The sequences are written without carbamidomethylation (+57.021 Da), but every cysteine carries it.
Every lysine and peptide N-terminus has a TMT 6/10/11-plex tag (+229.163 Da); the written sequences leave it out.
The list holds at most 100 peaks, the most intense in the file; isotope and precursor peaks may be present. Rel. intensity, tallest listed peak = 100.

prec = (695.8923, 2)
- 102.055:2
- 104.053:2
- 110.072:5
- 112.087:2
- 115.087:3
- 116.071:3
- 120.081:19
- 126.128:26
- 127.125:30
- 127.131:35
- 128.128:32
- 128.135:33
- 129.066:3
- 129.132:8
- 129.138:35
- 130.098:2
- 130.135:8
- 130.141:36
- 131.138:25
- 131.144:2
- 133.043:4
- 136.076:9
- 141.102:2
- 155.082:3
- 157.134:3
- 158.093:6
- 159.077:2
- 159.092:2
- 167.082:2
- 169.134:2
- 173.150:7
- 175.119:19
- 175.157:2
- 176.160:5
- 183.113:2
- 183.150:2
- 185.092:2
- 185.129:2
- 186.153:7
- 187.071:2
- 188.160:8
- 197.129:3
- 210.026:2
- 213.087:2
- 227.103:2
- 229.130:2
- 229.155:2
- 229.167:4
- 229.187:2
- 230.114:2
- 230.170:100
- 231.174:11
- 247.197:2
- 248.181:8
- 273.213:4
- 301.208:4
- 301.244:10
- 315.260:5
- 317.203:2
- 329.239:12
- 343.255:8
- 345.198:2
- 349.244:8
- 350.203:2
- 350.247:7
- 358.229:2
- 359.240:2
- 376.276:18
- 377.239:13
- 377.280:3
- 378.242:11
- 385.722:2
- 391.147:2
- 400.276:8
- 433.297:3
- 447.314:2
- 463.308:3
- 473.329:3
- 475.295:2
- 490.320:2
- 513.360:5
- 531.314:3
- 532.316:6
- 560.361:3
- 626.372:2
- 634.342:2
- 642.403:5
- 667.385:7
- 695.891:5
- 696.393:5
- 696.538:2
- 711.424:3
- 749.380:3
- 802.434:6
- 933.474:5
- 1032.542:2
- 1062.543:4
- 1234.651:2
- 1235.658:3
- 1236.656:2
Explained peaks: 230.170 intact tag; 130.141 tag reporter; 129.138 tag reporter; 127.131 tag reporter; 128.135 tag reporter; 128.128 tag reporter; 127.125 tag reporter; 126.128 tag reporter; 131.138 tag reporter; 175.119 y1; 329.239 b1; 231.174 intact tag+i; 301.244 a1; 400.276 b2; 129.132 tag reporter; 130.135 tag reporter; 158.093 y1-NH3; 802.434 b5; 695.891 precursor²⁺; 642.403 b4; 513.360 b3; 696.393 precursor²⁺+i; 933.474 b6; 133.043 Imm-C(cam); 1062.543 y9; 749.380 y6; 229.130 y2-NH3; 1032.542 b7; 391.147 int(CMV); 359.240 y3; 104.053 Imm-M; 112.087 Imm-R-NH3; 102.055 Imm-E; 131.144 tag reporter
Hits:
#1 VALECMVLAR (prob. 0.99)
PTMs: only the fixed ones
Monoisotopic mass: 1389.7675 Da
Mass error: +1.8 ppm
Matched intensity: 65%
Bond coverage: 8 of 9
Source protein: Ribulose bisphosphate carboxylase large chain (rbcL, Q4G3F4)
Protein positions: 425-434
Taxon: Emiliania huxleyi
Measured neutral mass: 1389.770 Da

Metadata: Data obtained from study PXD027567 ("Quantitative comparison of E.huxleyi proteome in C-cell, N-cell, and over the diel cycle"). Species of origin: Emiliania huxleyi. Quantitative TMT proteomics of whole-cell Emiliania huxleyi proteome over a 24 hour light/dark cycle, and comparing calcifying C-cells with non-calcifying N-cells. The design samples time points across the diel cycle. Cells sonicated in SDS buffer, FASP/on-filter tryptic digest, TMT labelling, C18 desalting; nanoLC (EASY-nLC 1000, C18, 4 h gradient) on Q Exactive HF. enzyme=trypsin. Tandem mass spectra were obtained on Q Exactive HF by means of HCD fragmentation.